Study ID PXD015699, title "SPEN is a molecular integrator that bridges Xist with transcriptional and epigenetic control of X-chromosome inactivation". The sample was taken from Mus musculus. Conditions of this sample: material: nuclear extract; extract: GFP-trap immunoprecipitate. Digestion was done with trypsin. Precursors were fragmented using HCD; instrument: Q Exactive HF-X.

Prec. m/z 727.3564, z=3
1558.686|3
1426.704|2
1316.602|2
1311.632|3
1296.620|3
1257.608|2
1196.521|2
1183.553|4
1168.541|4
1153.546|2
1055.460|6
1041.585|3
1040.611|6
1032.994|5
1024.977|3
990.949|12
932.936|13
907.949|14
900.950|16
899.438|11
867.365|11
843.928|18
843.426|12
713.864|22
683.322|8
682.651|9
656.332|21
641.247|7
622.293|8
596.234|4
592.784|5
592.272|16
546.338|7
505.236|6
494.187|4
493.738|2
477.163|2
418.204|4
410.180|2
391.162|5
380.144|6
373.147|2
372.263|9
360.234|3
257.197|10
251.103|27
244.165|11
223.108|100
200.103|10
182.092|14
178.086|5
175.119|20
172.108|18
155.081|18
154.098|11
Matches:
1. SYENFIGNTHYRPNDKKP: 0.90
Modified residues: none; Elemental formula: C97H142N28O30; Intensity explained: 45%; Backbone bonds with an ion: 8 of 17; From protein: Zinc finger protein 217 (Zfp217, Q3U0X6)
Peak identities:
1558.686|3 [?]
1426.704|2 [y(12)]
1316.602|2 [?]
1311.632|3 [?]
1296.620|3 [?]
1257.608|2 [?]
1196.521|2 [?]
1183.553|4 [?]
1168.541|4 [?]
1153.546|2 [?]
1055.460|6 [?]
1041.585|3 [?]
1040.611|6 [?]
1032.994|5 [b(17) 2+]
1024.977|3 [?]
990.949|12 [?]
932.936|13 [?]
907.949|14 [?]
900.950|16 [y(15) 2+]
899.438|11 [?]
867.365|11 [?]
843.928|18 [y(14) 2+]
843.426|12 [?]
713.864|22 [y(12) 2+]
683.322|8 [?]
682.651|9 [?]
656.332|21 [?]
641.247|7 [b(5)]
622.293|8 [?]
596.234|4 [?]
592.784|5 [?]
592.272|16 [?]
546.338|7 [?]
505.236|6 [?]
494.187|4 [b(4)]
493.738|2 [?]
477.163|2 [b(4)-NH3]
418.204|4 [?]
410.180|2 [internal GNTH]
391.162|5 [internal ENF]
380.144|6 [b(3)]
373.147|2 [internal ENF-H2O]
372.263|9 [y(3)]
360.234|3 [?]
257.197|10 [internal KK]
251.103|27 [b(2)]
244.165|11 [y(2)]
223.108|100 [a(2)]
200.103|10 [?]
182.092|14 [?]
178.086|5 [?]
175.119|20 [?]
172.108|18 [?]
155.081|18 [?]
154.098|11 [?]